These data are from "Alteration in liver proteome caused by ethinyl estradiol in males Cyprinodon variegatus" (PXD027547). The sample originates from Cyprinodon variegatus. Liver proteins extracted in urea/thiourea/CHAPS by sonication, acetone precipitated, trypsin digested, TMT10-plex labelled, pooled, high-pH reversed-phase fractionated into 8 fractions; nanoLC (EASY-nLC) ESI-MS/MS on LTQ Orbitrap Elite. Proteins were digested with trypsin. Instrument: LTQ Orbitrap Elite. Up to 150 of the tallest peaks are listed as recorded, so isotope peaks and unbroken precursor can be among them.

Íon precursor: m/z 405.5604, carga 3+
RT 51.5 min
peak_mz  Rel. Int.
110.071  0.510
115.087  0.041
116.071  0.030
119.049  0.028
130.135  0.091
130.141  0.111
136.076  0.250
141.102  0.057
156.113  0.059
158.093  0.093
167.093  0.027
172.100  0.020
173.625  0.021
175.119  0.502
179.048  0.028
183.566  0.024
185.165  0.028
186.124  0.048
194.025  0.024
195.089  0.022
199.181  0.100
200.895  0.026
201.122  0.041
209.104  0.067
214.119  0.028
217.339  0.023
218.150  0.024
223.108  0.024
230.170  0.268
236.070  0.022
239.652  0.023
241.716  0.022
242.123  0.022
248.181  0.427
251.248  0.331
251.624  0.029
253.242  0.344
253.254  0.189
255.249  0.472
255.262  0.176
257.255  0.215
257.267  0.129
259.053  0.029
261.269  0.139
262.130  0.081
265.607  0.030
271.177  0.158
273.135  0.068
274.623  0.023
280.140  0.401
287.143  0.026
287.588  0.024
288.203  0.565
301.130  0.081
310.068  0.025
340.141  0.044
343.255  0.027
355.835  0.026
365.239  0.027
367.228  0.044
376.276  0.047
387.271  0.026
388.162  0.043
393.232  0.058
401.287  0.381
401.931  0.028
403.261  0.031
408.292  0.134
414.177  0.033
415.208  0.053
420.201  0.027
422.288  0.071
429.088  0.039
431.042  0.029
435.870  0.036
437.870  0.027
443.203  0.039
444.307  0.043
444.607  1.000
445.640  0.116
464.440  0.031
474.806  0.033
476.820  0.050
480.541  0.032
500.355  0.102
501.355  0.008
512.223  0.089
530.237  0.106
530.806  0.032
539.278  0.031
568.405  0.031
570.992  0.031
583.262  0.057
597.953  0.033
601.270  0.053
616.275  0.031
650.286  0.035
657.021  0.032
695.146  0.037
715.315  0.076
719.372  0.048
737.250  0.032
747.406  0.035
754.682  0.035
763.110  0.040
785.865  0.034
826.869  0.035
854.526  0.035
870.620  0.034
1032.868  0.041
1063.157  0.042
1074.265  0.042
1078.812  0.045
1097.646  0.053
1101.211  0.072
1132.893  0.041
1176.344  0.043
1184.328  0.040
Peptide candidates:
- AAHYSANVIIR (confidence 99%)
Elemental formula: C54H87N17O15 | Intensity explained: 35% | Backbone bonds with an ion: 8 of 10 | Order not fixed by the main ion series: A1-H3
Labelled peaks:
110.071	H immonium
115.087	a2
130.135	reporter
130.141	reporter
136.076	Y immonium
158.093	y1-NH3
175.119	y1
262.130	b3-H2O
271.177	y2-NH3
280.140	b3
288.203	y2
388.162	int. HYS
401.287	y3
415.208	a4
443.203	b4
500.355	y4
501.355	y4+i
512.223	b5-H2O
530.237	b5
583.262	b6-H2O
601.270	b6
715.315	b7